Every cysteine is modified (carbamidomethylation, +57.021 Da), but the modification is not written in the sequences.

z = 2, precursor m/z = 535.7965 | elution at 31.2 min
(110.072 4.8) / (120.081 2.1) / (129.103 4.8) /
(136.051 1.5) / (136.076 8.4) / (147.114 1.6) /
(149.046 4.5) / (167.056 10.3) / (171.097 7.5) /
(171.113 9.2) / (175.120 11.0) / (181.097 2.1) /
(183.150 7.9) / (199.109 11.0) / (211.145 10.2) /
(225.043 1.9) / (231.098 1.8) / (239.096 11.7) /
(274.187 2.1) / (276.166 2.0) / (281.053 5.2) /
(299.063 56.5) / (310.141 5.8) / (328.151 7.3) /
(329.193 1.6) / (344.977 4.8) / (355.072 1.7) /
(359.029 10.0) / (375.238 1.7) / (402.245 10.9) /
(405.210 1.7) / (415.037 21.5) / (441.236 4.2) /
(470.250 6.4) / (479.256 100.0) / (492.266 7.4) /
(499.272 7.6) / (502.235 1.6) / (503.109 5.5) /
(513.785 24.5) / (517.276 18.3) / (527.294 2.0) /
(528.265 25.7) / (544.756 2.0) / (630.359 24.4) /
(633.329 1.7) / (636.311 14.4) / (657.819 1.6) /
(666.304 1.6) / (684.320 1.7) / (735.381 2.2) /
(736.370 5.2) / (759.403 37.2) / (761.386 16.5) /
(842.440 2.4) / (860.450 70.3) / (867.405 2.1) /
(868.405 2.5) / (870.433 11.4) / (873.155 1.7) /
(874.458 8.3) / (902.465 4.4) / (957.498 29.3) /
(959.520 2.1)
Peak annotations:
mz,ion
171.113,internal PT-28
175.120,y1
181.097,internal PT-18
183.150,a2
199.109,internal PT
211.145,b2
231.098,internal TE
274.187,y2
310.141,internal PTE-18
328.151,internal PTE
402.245,y3
441.236,b4
470.250,y8-18(2+)
479.256,y8(2+)
517.276,y4
630.359,y5
684.320,internal PTELDQ
759.403,y6
842.440,y7-18
860.450,y7
957.498,y8
Top hit: IPTELDQVR
Certainty: secure
Chemical formula: C46H79N13O16
Precursor mass error: +1.6 ppm
Bonds covered: 8 of 8
Source protein: Eukaryotic translation initiation factor 3 subunit M (EIF3M, Q7L2H7)
Species: Homo sapiens
Measured neutral mass: 1069.578 Da
Order not fixed by the main ion series: none

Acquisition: Sample species: Homo sapiens. Method used for fragmentation: HCD.